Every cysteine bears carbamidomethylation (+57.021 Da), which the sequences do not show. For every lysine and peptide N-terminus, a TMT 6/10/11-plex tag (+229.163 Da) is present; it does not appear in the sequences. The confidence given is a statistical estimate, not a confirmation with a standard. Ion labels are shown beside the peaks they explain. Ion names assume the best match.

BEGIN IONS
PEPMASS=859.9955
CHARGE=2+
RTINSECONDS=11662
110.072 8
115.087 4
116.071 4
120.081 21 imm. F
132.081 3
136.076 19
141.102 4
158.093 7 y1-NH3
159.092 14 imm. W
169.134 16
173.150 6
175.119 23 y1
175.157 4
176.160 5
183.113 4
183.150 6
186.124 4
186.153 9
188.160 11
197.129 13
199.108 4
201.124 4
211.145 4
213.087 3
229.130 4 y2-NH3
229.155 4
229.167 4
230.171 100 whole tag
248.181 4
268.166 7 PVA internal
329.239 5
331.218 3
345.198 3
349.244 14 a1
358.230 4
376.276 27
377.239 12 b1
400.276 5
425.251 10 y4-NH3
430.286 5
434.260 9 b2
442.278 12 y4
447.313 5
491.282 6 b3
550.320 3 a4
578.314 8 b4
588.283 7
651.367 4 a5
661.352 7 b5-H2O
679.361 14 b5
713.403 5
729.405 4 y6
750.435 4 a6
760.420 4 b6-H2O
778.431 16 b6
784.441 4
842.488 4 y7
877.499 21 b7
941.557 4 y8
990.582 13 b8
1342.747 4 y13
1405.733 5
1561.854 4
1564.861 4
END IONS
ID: FGGSTVVLWTPVAR
Reliability: 99%
Runners-up: none
Chemical formula: C78[13C]4H128N19[15N]O20; Theoretical neutral mass: 1717.9718 Da; Mass error: +2.7 ppm; Backbone bonds with an ion: 10 of 13; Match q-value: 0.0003; From protein: Glutathione peroxidase (EHUX00137_LOCUS47406, A0A6S9VZ09); Position in protein: 104-117; Species: Emiliania huxleyi; Neutral mass: 1717.976 Da; Residues the ladder does not order: W9-T10, P11-A13

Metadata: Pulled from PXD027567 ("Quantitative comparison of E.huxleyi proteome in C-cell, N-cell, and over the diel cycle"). Biological source: Emiliania huxleyi. Cleaved with trypsin. Instrument = Q Exactive HF; fragmentation = HCD.